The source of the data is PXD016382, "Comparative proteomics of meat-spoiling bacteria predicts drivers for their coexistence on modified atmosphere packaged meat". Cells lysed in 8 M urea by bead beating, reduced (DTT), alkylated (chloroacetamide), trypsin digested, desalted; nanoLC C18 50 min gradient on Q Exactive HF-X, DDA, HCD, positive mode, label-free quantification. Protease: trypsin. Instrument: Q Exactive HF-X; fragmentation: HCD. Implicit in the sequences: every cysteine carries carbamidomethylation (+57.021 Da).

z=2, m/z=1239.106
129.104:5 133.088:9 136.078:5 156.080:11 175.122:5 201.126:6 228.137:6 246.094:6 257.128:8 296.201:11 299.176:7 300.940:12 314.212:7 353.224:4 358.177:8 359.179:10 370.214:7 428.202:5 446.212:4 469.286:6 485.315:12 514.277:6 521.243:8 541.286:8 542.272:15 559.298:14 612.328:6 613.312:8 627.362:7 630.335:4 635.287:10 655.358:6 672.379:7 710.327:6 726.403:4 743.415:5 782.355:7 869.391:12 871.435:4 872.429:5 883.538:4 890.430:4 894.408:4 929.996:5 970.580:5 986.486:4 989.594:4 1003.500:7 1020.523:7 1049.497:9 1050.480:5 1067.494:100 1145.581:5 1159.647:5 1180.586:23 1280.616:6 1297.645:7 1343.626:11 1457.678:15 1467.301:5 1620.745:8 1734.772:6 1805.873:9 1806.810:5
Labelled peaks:
mz,ion
156.080,y1
257.128,y2
358.177,y3
521.243,y4
635.287,y5
782.355,y6
869.391,y7
1067.494,y9
1180.586,y10
1343.626,y11
1457.678,y12
1620.745,y13
1734.772,y14
201.126,b2
314.212,b3
559.298,b5
672.379,b6
743.415,b7
1020.523,b9
1297.645,b11
1049.497,y9-H2O
1050.480,y9-NH3
894.408,y15-H2O++
296.201,b3-H2O
541.286,b5-H2O
542.272,b5-NH3
655.358,b6-NH3
726.403,b7-NH3
1003.500,b9-NH3
1280.616,b11-NH3
228.137,int NL
246.094,int MN
299.176,int NLA
359.179,int LMN
446.212,int SLMN
710.327,int PTSFNY
136.078,immonium Y
Proposed peptide: ISLMNLANYNYLPTSFNYTTH - high
Modified residues: none | Matched intensity: 71% | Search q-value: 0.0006 | From protein: Uncharacterized protein (CNY62_07655, A0A1D2LNY8) | Protein positions: 83-103 | Organism: Brochothrix thermosphacta | Observed mass: 2476.197 Da | Order not fixed by the main ion series: I1-S2, M4-N5, P13-T14